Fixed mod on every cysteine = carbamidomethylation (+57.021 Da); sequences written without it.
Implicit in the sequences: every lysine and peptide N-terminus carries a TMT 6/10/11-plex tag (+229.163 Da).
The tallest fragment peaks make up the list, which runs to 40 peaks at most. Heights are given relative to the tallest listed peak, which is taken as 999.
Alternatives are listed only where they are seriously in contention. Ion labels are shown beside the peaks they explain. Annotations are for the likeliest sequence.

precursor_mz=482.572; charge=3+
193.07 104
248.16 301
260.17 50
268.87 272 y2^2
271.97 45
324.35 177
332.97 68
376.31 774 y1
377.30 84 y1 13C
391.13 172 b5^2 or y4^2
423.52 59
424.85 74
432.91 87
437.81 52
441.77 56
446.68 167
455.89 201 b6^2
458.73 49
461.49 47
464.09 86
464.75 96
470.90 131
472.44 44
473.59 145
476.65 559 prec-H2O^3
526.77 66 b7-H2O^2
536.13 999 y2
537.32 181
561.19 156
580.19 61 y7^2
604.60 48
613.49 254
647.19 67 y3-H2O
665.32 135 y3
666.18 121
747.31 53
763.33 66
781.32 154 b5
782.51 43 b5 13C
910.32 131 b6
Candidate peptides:
1. GYSEDECK (prob. 0.99)
Modified residues: only the fixed ones
Molecular formula: C55[13C]8H98N12[15N]2O22S
Calculated mass: 1444.6910 Da
Intensity explained: 58%
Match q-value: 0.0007
Protein: Guanine nucleotide-binding protein G(i) subunit alpha-3 (GNAI3, P08754)
Position in protein: 60-67
Organism: Homo sapiens
Measured neutral mass: 1444.694 Da
Cleavage: one end was not made by the enzyme
Residues whose order the peaks leave open: Y2-D5

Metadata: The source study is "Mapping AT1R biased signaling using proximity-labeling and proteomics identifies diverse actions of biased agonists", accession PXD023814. Organism(s): Homo sapiens. Conditions of this sample: material: cells (streptavidin-enriched proximity-labeled proteins); genotype: doxycycline-inducible AT1R-APEX overexpression; extract: biotin-streptavidin enrichment; method: TMT multiplexed labeling, Orbitrap. Cleaved with trypsin. Ions fragmented via CID. Fragment tolerance: 0.5 m/z.